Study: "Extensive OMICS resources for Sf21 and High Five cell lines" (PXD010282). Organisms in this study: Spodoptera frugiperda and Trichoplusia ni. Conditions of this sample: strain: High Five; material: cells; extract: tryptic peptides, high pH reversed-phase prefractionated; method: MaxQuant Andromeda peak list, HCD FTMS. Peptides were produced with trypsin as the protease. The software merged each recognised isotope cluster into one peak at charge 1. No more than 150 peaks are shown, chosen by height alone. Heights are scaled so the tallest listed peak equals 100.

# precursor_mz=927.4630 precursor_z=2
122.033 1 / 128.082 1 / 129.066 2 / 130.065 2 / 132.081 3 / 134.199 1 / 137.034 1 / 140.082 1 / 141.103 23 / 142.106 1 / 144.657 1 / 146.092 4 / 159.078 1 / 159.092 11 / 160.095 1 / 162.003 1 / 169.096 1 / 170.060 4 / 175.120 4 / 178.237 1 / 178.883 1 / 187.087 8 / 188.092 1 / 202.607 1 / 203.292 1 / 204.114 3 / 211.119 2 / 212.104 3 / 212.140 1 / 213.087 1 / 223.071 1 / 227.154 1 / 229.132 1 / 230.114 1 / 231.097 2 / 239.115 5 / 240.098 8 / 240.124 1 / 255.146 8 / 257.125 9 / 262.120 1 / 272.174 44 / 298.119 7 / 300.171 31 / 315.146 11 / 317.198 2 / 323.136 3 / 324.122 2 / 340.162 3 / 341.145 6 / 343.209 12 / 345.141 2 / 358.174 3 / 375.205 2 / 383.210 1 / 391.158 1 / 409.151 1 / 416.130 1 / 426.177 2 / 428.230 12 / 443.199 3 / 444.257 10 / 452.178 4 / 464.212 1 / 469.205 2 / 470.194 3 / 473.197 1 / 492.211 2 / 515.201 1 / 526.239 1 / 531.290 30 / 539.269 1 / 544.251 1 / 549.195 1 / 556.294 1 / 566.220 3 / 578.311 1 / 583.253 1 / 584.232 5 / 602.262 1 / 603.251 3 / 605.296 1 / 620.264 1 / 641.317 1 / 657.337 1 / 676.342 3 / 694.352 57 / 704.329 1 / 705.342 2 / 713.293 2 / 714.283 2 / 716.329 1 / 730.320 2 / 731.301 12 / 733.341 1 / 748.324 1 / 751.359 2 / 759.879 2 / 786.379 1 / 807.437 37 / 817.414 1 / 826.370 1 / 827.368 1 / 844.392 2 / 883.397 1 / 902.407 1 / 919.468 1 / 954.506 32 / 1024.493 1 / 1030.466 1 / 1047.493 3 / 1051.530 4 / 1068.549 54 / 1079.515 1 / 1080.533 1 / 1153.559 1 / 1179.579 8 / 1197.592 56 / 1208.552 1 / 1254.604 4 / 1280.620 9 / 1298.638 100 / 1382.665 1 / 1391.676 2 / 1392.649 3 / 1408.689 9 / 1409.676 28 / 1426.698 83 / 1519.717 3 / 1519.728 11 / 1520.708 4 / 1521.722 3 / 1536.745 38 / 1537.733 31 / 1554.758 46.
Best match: LWQQTENFIYSTAPR (prob. 0.99)
Modified residues: none; Elemental formula: C85H124N22O25; Calculated monoisotopic mass: 1852.9108 Da; Explained intensity: 80%; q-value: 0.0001; From protein: Dipeptidyl peptidase 3 (LOC113495042, A0A7E5VMK3); Protein positions: 190-204; Organism: Trichoplusia ni
Peak assignments:
y11 1298.64
y12 1426.70
y6 694.35
y10 1197.59
y9 1068.55
y13 1554.76
y2 272.17
y13-H2O 1536.75
y7 807.44
y8 954.51
b2 300.17
y5 531.29
y12-NH3 1409.68
int AP-CO 141.10
y3 343.21
b3 428.23
int WQ 315.15
imm(W) 159.09
y4 444.26
y11-H2O 1280.62
int QQ 257.13
y12-H2O 1408.69
y2-NH3 255.15
y10-H2O 1179.58
y9-NH3 1051.53
y1 175.12
int QQT 358.17
b8 1047.49
int QQT-H2O 340.16
y6-H2O 676.34
int QT-H2O 212.10
b11-H2O 1392.65
int NFI 375.21
int TEN 345.14
int TENF 492.21
y12-NH3²⁺ 705.34
int TE 231.10
int TE-H2O 213.09
b7-NH3 883.40
b4 556.29
b8-NH3 1030.47
int QTEN 473.20
int AP-CO isotope 142.11
b5 657.34
int NF 262.12
imm(W) isotope 160.10
int QT 230.11
b6 786.38
int QQ-CO 229.13
int WQQT 544.25
int AP 169.10